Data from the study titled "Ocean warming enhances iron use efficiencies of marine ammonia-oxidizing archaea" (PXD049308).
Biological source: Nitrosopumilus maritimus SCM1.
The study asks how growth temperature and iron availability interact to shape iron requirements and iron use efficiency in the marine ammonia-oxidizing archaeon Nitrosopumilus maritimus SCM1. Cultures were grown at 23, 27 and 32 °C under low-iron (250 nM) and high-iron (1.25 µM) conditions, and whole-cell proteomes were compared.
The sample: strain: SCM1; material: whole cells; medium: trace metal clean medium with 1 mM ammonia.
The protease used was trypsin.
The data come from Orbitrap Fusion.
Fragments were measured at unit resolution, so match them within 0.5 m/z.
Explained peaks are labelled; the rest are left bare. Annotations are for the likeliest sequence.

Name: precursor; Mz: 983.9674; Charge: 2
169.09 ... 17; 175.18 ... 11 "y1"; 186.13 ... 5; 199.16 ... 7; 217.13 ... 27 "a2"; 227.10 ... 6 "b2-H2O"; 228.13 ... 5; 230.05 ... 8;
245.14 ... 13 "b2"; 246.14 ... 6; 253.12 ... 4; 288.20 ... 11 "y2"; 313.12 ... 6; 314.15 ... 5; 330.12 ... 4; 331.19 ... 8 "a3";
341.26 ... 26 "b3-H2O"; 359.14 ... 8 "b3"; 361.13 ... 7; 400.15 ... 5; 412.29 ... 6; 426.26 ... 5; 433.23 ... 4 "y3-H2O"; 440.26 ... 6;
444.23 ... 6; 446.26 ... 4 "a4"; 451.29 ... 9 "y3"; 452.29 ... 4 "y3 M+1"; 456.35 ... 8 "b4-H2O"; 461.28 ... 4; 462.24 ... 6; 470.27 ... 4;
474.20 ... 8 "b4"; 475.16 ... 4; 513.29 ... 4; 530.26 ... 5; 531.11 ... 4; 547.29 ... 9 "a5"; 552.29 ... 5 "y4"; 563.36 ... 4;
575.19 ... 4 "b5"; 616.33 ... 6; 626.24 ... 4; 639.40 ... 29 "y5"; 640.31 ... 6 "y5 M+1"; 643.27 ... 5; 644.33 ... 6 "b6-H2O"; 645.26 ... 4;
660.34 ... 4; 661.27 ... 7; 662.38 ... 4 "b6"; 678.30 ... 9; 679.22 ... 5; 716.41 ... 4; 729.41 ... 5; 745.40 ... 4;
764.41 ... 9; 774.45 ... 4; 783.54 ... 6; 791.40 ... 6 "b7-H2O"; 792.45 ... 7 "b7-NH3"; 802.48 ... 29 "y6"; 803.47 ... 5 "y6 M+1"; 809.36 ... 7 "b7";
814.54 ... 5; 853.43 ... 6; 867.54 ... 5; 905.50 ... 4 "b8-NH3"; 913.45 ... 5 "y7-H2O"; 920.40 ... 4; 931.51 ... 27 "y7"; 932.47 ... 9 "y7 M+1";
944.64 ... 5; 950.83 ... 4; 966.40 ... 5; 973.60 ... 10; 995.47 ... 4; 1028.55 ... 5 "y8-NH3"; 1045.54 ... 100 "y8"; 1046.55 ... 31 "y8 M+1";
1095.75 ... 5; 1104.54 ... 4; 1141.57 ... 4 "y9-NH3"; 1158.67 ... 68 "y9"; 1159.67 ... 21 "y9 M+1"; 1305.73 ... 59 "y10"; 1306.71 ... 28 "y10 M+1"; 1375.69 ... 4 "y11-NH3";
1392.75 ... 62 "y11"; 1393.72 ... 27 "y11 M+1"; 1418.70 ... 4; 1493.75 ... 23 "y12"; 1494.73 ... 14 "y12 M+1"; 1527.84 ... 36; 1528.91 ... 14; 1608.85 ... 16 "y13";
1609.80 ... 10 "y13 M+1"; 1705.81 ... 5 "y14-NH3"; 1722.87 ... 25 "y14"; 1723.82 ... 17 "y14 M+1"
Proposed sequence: IMNDTSFINEYSTYLR
Posterior probability: 99%
Lower-ranked matches: none found
Mods: none; Calculated mass: 1965.9142 Da; Precursor mass error: +3.1 ppm; Explained intensity: 72%; Bond coverage: 14 of 15; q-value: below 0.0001; Species: Nitrosopumilus maritimus; Neutral mass: 1965.920 Da; Stretches of unproven order: I1-M2